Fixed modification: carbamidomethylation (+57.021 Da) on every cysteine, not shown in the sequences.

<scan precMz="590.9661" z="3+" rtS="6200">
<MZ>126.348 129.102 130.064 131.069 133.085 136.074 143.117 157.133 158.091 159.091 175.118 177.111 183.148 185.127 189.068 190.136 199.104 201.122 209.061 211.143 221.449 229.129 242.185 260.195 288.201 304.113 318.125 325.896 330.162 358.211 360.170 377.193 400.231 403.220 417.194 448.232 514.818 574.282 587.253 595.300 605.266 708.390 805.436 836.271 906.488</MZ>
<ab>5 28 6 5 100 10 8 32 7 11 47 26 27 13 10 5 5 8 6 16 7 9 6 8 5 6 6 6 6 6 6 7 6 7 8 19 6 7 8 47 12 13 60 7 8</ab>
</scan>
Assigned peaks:
175.118,y1 +R
377.193,y3 +MA
448.232,y4 +A
595.300,y5 +F
708.390,y6 +L
805.436,y7 +P
403.220,y7^2+
906.488,y8 +T
189.068,b2 +MG
605.266,b6
158.091,y1-17
229.129,y2-17
360.170,y3-17
587.253,b6-18
304.113,internal STD
330.162,internal TDL
358.211,internal PLF
417.194,internal ISTD
Best candidate: MGISTDLFTPLFAMAR
ID confidence: confident, 99%
Alternative assignments: -
Formula: C80H127N19O22S2 | Precursor mass error: -4.5 ppm | Bond coverage: 9 of 15 | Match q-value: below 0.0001 | Protein match: Citrate synthase (gltA, A0A0K2GD35) | Residues the ladder does not order: M1-G2, I3-D6, L7-F8, M14-A15

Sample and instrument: Species sampled: Nitrospira moscoviensis. The sample was digested using trypsin. Measurements were performed with Q Exactive as the instrument.